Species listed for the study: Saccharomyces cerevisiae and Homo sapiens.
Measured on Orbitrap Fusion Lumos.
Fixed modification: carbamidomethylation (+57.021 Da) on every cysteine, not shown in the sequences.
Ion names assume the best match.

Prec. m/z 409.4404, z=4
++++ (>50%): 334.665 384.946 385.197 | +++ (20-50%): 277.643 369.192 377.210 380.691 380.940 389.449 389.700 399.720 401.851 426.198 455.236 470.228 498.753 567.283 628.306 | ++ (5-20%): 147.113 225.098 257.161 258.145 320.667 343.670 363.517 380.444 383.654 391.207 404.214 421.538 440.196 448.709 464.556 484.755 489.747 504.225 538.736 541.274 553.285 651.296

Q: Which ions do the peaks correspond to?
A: 147.11 (y1), 404.21 (y3), 541.27 (y4), 628.31 (y5), 383.65 (b6++), 440.20 (b7++), 504.23 (b8++), 257.16 (y2-H2O), 258.15 (y2-NH3), 277.64 (b5-H3PO4++), 334.67 (b6-H3PO4++), 391.21 (b7-H3PO4++), 455.24 (b8-H3PO4++), 498.75 (b9-H3PO4++), 538.74 (b9-H2O++), 567.28 (b10-H3PO4++), 384.95 (precursor-H3PO4++++), 225.10 (internal-SH), 385.20 (precursor-H3PO4++++ isotope)

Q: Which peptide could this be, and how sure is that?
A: DRRGS(+79.97)NLQSHEQK
Match confidence: secure

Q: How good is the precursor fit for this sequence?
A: The error is +0.2 ppm relative to the theoretical m/z of 409.4403.

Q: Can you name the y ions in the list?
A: y1, y3, y4 and y5.

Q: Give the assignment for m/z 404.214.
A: m/z 404.214, ion y3, the last 3 residues (EQK), charge 1+.

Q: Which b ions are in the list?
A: b6, b7 and b8.